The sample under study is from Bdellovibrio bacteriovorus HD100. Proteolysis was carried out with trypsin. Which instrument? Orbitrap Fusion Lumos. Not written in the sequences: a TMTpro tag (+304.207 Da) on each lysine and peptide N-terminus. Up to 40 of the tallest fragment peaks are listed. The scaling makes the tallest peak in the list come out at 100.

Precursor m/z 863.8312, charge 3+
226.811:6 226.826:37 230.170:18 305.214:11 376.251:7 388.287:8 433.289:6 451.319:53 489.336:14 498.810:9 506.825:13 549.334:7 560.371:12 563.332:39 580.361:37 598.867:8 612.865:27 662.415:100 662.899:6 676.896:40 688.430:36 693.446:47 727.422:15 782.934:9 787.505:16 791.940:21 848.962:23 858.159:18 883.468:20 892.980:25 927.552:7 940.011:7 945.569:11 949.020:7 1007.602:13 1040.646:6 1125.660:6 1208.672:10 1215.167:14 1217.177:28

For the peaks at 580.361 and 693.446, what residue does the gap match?
The residue mass of leucine or isoleucine (L/I) is 113.084, which matches the gap of 113.085.

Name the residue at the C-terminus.
K = lysine.

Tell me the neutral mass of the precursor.
A neutral mass of 2588.472 Da follows from (m/z − 1.00728) × 3.

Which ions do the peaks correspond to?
{"451.319": "y1", "580.361": "y2", "693.446": "y3", "1007.602": "y6", "433.289": "b2^2+", "498.810": "b3^2+", "1125.660": "b4", "563.332": "b4^2+", "612.865": "b5^2+", "676.896": "b6^2+", "727.422": "b7^2+", "791.940": "b8^2+", "848.962": "b9^2+", "949.020": "b11^2+", "782.934": "b8-H2O^2+", "883.468": "b10-H2O^2+", "940.011": "b11-H2O^2+", "858.159": "precursor-NH3^3+", "305.214": "intact tag"}

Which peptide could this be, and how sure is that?
1. KQMEVQTENSILEK, probability 0.99

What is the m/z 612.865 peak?
That peak, m/z 612.865, is b5^2+: the first 5 residues (KQMEV), charge 2+.

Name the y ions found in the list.
y1, y2, y3 and y6.